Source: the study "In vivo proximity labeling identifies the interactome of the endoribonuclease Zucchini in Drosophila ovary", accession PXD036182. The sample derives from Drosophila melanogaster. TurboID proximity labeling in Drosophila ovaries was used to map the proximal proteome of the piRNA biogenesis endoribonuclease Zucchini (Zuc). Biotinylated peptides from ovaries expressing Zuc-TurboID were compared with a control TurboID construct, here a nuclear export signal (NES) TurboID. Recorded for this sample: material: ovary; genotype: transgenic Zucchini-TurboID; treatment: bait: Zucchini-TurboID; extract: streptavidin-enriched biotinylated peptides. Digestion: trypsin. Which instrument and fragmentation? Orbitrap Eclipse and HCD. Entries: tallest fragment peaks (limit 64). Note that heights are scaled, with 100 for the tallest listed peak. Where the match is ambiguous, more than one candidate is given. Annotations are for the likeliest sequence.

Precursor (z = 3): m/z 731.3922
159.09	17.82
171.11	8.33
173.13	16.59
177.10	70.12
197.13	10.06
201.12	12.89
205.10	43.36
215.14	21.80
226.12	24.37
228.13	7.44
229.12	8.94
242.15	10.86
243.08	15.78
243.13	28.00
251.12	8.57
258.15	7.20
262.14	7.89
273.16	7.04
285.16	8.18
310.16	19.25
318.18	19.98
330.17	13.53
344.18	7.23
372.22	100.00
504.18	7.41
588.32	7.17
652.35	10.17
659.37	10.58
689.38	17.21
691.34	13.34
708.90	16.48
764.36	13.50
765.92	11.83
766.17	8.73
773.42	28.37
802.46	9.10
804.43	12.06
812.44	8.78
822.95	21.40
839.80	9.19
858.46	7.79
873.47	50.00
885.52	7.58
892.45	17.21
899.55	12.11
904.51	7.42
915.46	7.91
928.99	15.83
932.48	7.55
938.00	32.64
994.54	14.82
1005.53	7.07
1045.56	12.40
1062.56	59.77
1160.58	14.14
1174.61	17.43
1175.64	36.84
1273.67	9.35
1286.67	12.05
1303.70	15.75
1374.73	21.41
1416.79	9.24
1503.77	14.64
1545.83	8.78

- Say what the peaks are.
  y3 = 372.22, y6 = 764.36, y7 = 892.45, y8 = 1005.53, y9 = 1062.56, y10 = 1175.64, y10^2+ = 588.32, y11 = 1303.70, y11^2+ = 652.35, y12 = 1416.79, y12^2+ = 708.90, y13 = 1545.83, y13^2+ = 773.42, y14^2+ = 822.95, y15^2+ = 873.47, y16^2+ = 938.00, y17^2+ = 994.54, b2 = 205.10, b3 = 318.18, y2-NH3 = 258.15, y11-NH3 = 1286.67, y16-H2O^2+ = 928.99, a2 = 177.10, IG internal = 171.11, TV-CO internal = 173.13, TV internal = 201.12, LE-CO internal = 215.14, PQ internal = 226.12, VE internal = 229.12, LQ internal = 242.15, LE internal = 243.13, ETV internal = 330.17, LET internal = 344.18

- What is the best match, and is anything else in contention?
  {"GFLETVELQIGLKNYDPQK": "99%"}

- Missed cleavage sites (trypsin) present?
  1, located after K13.

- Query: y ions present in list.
  y3, y6, y7, y8, y9, y10, y11, y12, y13, y14, y15, y16 and y17.

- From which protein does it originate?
  Large ribosomal subunit protein uL1 (RpL10Ab, Q9VTP4), residues 27 to 45.

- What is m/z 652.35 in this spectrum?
  What appears at m/z 652.35 is y11^2+, namely the last 11 residues (QIGLKNYDPQK), charge 2+.